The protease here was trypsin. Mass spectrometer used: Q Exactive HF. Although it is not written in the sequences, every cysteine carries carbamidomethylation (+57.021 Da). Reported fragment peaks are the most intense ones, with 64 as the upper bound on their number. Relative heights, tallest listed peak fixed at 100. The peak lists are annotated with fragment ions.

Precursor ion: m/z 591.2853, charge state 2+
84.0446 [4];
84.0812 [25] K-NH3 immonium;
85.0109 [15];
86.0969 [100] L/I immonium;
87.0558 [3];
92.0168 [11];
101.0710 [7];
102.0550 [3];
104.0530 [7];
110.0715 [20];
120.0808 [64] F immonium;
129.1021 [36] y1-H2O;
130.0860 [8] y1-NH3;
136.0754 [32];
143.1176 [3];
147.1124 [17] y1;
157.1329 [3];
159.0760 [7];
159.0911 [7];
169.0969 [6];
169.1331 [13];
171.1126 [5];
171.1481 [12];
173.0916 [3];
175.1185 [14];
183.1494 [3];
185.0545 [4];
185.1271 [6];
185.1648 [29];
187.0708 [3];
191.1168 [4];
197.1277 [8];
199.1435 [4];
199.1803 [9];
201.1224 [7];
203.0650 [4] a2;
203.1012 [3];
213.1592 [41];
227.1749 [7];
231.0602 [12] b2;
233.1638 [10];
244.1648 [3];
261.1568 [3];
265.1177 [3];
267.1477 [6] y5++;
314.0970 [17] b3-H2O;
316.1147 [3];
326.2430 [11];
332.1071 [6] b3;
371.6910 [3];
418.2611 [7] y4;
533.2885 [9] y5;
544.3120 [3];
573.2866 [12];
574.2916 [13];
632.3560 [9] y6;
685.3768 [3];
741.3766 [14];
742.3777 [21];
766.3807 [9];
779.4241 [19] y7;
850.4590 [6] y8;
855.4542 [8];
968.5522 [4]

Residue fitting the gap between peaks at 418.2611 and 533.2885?
With a residue mass of 115.0269, aspartate (D) matches the gap of 115.0274.

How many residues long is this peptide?
11 amino acid residues.

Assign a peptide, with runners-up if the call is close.
DDTAFVDGTLK
Posterior probability: 0.99

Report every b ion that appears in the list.
b2 and b3.

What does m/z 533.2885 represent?
At m/z 533.2885 the ion is y5, which denotes the last 5 residues (DGTLK), charge 1+.

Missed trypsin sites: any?
No, none.